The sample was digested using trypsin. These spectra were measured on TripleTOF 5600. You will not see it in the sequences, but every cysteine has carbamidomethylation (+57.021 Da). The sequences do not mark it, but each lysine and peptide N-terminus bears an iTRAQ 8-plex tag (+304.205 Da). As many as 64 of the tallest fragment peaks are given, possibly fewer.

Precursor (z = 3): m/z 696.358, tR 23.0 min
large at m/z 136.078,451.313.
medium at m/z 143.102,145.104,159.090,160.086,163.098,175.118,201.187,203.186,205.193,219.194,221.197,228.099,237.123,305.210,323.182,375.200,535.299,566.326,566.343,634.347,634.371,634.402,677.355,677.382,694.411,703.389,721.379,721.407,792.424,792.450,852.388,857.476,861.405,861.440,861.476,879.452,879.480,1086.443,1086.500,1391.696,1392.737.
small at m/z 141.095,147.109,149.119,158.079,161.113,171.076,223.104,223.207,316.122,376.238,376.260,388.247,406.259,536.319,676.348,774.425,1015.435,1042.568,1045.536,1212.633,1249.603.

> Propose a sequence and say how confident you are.
TEVSASYSTYQDK - high, 99%

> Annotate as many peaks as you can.
136.078 -> imm(Y); 305.210 -> intact tag; 406.259 -> b1; 451.313 -> y1; 535.299 -> b2; 566.343 -> y2; 634.371 -> b3; 677.382 -> y3-NH3; 694.411 -> y3; 703.389 -> b4-H2O; 721.407 -> b4; 774.425 -> b5-H2O; 792.450 -> b5; 857.476 -> y4; 861.476 -> b6-H2O; 879.480 -> b6; 1045.536 -> y6

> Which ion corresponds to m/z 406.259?
m/z 406.259 corresponds to b1, i.e. the first residue (T), charge 1+.